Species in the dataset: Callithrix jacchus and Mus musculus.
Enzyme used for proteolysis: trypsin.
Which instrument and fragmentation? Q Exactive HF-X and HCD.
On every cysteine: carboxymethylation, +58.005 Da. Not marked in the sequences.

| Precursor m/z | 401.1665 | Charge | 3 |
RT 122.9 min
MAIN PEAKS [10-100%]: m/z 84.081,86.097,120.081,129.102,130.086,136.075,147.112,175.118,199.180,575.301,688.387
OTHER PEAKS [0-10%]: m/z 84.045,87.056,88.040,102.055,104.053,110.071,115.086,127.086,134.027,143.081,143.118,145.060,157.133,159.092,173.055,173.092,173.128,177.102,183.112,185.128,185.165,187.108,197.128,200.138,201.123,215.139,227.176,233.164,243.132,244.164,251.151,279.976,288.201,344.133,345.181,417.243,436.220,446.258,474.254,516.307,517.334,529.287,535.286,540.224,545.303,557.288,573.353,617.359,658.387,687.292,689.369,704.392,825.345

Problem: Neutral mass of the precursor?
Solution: A neutral mass of 1200.478 Da follows from (m/z − 1.00728) × 3.

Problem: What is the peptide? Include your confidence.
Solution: {"DGGFCEVCKK": 0.99}

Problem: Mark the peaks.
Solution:
y1 +K	147.112
y3 +CK	436.220
y4 +V	535.286
y6 +CE	825.345
b2 +DG	173.055
y1-H2O	129.102
y1-NH3	130.086
a1	88.040
a2	145.060
immonium E-H2O	84.045
immonium K-NH3	84.081
immonium E	102.055
immonium F	120.081

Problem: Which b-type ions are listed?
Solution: b2.

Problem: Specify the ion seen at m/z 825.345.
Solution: Peak at m/z 825.345, assigned y6: the last 6 residues (CEVCKK), charge 1+.